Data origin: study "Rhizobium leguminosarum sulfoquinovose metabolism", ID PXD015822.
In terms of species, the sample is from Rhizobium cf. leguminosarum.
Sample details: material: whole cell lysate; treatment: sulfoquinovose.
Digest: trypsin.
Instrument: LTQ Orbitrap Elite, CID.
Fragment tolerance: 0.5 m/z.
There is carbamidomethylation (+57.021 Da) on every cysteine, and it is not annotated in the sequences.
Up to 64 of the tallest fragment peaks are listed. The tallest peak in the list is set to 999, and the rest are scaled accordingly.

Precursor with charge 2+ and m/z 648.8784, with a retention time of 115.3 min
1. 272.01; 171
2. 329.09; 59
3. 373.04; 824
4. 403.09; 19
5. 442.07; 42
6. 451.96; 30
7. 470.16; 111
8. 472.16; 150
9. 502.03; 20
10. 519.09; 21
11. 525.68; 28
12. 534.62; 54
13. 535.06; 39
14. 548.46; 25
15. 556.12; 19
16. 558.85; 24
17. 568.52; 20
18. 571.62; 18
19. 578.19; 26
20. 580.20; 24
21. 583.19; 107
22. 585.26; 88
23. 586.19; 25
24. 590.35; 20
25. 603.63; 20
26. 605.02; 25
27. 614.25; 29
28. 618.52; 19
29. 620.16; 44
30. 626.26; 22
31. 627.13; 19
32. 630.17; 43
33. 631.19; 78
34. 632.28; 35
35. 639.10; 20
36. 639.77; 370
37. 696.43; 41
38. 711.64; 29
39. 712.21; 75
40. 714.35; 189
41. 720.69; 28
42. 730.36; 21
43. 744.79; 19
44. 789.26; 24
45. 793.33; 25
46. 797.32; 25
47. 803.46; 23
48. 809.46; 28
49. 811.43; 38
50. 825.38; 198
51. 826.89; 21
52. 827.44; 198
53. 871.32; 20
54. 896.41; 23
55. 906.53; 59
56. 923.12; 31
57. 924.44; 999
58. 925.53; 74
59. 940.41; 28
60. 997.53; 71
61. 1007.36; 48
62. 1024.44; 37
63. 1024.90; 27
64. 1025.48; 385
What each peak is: [(272.01, "y2+ or a3+"), (329.09, "a4+"), (373.04, "y3+"), (442.07, "a5+"), (470.16, "b5+"), (472.16, "y4+"), (583.19, "b6+"), (585.26, "y5+"), (586.19, "y5+ isotope"), (639.77, "prec-H2O++"), (712.21, "b7+"), (714.35, "y6+"), (809.46, "y7-H2O+"), (825.38, "b8+"), (827.44, "y7+"), (896.41, "a9+"), (924.44, "b9+"), (925.53, "b9+ isotope"), (940.41, "y8+"), (1025.48, "b10+")]
Peptide call: DLAGLIELVTPR (confidence 0.65); or DLAGLIEIVTPR (confidence 0.30)
These differ only by I and L, which have the same mass.
Neutral mass: 1295.742 Da